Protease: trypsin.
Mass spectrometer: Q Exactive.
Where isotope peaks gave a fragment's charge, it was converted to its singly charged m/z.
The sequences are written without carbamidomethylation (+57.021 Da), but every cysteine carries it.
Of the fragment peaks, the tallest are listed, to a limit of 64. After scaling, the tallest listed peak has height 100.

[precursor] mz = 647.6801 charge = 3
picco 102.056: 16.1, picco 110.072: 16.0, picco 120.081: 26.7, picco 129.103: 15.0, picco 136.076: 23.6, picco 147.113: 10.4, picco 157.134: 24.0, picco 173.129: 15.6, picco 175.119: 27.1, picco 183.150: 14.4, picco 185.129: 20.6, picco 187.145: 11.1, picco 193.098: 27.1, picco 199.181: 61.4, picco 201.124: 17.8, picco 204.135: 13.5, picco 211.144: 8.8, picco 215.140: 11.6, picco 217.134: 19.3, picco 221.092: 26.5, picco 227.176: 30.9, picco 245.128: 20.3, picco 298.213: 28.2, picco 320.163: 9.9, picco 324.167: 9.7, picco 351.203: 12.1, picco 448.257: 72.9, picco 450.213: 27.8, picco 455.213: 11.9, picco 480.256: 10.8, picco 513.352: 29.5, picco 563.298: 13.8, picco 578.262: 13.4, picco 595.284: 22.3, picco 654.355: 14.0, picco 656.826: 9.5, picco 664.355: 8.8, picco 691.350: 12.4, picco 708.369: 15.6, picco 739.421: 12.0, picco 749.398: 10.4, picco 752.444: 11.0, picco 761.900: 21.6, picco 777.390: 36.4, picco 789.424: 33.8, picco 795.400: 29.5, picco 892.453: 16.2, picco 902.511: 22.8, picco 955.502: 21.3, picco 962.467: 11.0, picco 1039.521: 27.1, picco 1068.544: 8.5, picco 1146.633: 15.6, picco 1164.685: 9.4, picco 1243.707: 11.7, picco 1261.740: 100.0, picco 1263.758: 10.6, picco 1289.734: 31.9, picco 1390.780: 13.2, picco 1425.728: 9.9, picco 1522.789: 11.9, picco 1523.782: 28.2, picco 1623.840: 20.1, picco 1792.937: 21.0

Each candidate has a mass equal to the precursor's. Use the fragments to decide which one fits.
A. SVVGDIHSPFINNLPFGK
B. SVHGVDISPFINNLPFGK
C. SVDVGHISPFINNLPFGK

B - SVHGVDISPFINNLPFGK.

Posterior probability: 99%
Annotated peaks: 110.072 (Imm-H), 120.081 (Imm-F), 129.103 (y1-H2O), 147.113 (y1), 204.135 (y2), 324.167 (b3), 351.203 (y3), 448.257 (y4), 480.256 (b5), 595.284 (b6), 708.369 (b7), 777.390 (b8-H2O), 789.424 (y7), 795.400 (b8), 892.453 (b9), 902.511 (y8), 1039.521 (b10), 1146.633 (y10)